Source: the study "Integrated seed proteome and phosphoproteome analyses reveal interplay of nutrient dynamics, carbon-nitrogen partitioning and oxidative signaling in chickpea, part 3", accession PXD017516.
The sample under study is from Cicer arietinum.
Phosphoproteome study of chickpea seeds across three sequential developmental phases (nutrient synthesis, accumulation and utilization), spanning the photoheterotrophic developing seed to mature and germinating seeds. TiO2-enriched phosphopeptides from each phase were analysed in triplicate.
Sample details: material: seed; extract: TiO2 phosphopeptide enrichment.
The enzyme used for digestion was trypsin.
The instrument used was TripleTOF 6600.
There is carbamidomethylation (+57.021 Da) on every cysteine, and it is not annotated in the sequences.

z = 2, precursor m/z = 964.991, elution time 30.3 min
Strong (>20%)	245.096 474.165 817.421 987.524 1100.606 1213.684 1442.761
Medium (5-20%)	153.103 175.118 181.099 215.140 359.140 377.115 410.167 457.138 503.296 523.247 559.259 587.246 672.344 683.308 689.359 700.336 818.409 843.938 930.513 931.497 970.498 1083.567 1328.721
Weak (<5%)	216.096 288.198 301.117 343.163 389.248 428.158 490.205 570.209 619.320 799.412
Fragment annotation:
* 175.118 = y1 +R
* 288.198 = y2 +L
* 389.248 = y3 +T
* 503.296 = y4 +N
* 689.359 = y6 +GE
* 817.421 = y7 +Q
* 930.513 = y8 +L
* 987.524 = y9 +G
* 1100.606 = y10 +I
* 1213.684 = y11 +L
* 1328.721 = y12 +D
* 1442.761 = y13 +N
* 843.938 = y15^2+ +PM[+15.9949]
* 672.344 = y6-NH3
* 799.412 = y7-H2O
* 970.498 = y9-NH3
* 1083.567 = y10-NH3
* 215.140 = a2
* 245.096 = int PM[+15.9949]
* 301.117 = int GEN
* 343.163 = int NDL
* 359.140 = int PM[+15.9949]N
* 377.115 = int M[+15.9949]ND
* 474.165 = int PM[+15.9949]ND
* 700.336 = int PM[+15.9949]NDLI
First choice: EIPM[+15.9949]NDLIGLQGENTLR (confident, 99%)
Molecular formula: C81H137N23O29S
Monoisotopic mass: 1927.9673 Da
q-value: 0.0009
Observed mass: 1927.967 Da
Order not shown by the fragments: E1-I2, P3-M4, G12-E13